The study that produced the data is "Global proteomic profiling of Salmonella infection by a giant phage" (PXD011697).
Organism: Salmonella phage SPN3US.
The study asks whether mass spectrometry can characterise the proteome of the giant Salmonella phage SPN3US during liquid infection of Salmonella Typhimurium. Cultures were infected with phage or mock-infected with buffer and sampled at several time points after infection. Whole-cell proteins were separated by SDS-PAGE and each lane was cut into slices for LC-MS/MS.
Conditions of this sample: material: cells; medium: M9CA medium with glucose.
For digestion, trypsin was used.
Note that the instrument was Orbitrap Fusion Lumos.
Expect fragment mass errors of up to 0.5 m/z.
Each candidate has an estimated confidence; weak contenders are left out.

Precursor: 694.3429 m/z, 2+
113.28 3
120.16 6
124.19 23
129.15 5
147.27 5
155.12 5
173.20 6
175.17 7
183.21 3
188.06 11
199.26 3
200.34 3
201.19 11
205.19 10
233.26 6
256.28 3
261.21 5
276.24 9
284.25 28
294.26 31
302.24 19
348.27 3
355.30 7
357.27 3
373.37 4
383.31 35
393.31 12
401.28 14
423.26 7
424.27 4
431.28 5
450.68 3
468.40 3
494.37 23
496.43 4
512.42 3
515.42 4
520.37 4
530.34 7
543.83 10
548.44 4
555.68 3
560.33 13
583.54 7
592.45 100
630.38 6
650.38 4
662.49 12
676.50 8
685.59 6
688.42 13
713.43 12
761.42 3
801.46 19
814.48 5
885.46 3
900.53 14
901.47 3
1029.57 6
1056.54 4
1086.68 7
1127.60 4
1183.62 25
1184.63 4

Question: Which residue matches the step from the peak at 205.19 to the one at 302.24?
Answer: The step is 97.05; proline (P) has residue mass 97.05 and matches it.

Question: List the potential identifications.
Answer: GM[+15.9949]PGEVLQHFTR
Estimated probability: 99%
Competing matches: none in contention

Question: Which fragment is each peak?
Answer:
592.45 → y10^2
284.25 → b3-H2O
1183.62 → y10
801.46 → y6
302.24 → b3
401.28 → y6^2
900.53 → y7
688.42 → y5
560.33 → y4
188.06 → b2-NH3
205.19 → b2
543.83 → y9^2
276.24 → y2
423.26 → y3
1086.68 → y9
175.17 → y1
1029.57 → y8
120.16 → immonium F
1184.63 → y10 isotope
515.42 → y8^2
901.47 → y7 isotope

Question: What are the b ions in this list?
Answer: b2 and b3.

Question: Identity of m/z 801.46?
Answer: You are looking at y6 at m/z 801.46, which corresponds to the last 6 residues (LQHFTR), charge 1+.